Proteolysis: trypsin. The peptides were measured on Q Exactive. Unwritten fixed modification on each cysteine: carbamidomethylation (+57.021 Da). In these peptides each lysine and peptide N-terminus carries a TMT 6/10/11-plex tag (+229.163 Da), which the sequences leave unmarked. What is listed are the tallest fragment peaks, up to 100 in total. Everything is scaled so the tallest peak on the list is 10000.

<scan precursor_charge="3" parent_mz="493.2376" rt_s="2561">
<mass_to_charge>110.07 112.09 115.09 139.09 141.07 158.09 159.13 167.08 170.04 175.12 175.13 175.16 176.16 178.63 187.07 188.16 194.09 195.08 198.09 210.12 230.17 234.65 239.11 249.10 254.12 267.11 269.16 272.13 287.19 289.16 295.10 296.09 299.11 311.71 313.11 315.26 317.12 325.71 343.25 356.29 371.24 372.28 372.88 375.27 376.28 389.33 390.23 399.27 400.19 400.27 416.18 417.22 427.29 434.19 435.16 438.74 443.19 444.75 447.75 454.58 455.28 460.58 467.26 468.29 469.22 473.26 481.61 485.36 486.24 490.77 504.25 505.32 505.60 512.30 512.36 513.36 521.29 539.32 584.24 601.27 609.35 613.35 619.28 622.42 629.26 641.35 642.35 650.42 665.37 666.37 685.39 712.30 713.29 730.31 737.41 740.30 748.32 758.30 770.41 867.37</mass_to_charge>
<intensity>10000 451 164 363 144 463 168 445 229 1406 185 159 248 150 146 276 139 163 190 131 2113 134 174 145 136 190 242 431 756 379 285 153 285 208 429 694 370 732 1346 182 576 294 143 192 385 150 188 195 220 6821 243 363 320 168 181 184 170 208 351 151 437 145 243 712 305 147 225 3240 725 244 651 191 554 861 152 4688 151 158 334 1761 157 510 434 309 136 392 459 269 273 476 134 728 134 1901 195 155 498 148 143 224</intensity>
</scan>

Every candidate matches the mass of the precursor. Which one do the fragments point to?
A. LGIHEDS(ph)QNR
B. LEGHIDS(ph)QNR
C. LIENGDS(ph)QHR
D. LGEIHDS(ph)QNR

A, namely LGIHEDS(ph)QNR. Matches (b and y ions) = 10 for A, 7 for B, 2 for C and 7 for D.

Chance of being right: 0.99
Peak annotations: 110.07 Imm-H, 112.09 Imm-R-NH3, 158.09 y1-NH3, 175.12 y1, 230.17 cleaved tag, 239.11 internal-HE-CO, 249.10 internal-HE-H2O, 267.11 internal-HE, 272.13 y2-NH3, 289.16 y2, 315.26 a1, 325.71 b4^2, 343.25 b1, 372.28 a2, 390.23 b5^2, 400.19 y3-NH3, 400.27 b2, 417.22 y3, 434.19 y7-H3PO4^2, 438.74 b6-H2O^2, 447.75 b6^2, 460.58 prec-H3PO4^3, 485.36 a3, 486.24 y4-H3PO4, 513.36 b3, 601.27 y5-H3PO4, 622.42 a4, 650.42 b4, 730.31 y6-H3PO4, 867.37 y7-H3PO4